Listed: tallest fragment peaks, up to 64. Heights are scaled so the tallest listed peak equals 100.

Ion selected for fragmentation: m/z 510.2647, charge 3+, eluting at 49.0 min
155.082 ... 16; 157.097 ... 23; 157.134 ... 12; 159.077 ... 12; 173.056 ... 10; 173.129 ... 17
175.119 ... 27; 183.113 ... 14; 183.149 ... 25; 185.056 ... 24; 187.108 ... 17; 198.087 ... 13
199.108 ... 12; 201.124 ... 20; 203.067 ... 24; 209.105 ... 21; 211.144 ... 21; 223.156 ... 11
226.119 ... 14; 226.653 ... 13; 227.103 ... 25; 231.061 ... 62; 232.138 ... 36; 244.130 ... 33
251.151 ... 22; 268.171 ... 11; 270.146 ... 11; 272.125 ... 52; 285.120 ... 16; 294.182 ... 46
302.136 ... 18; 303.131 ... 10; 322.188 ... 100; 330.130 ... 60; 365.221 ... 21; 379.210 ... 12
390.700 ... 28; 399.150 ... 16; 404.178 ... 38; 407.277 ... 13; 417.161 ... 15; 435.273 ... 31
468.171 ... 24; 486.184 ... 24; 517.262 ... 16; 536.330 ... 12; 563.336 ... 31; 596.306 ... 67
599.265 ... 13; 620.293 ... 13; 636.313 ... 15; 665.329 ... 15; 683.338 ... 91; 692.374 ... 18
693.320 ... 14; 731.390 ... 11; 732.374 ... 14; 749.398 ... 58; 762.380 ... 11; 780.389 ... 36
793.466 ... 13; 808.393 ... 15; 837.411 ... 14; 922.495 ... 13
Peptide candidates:
* LAHLQEGPSSGSAFK - 99%
Modified residues: none | Molecular formula: C67H105N19O22 | Precursor error: +2.7 ppm | Bonds covered: 9 of 14 | Precursor neutral mass: 1527.772 Da | Peptide ends: one end was not made by the enzyme | Stretches of unproven order: L1-H3, S10-S12, F14-K15
Annotated peaks:
| m/z | ion |
|---|---|
| 294.18 | y2 |
| 365.22 | y3 |
| 183.11 | y3(2+) |
| 596.31 | y6 |
| 683.34 | y7 |
| 780.39 | y8 |
| 390.70 | y8(2+) |
| 837.41 | y9 |
| 322.19 | b3 |
| 435.27 | b4 |
| 563.34 | b5 |
| 692.37 | b6 |
| 749.40 | b7 |
| 665.33 | y7-H2O |
| 762.38 | y8-H2O |
| 731.39 | b7-H2O |
| 732.37 | b7-NH3 |
| 157.13 | a2 |
| 407.28 | a4 |
| 272.13 | internal-PSS |
| 303.13 | internal-SGSA |
| 379.21 | internal-HLQ |

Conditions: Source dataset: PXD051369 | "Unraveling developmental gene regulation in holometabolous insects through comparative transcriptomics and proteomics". Species of origin: Bombyx mori. The digesting enzyme was trypsin. Which instrument and fragmentation? Orbitrap Exploris 480 and HCD.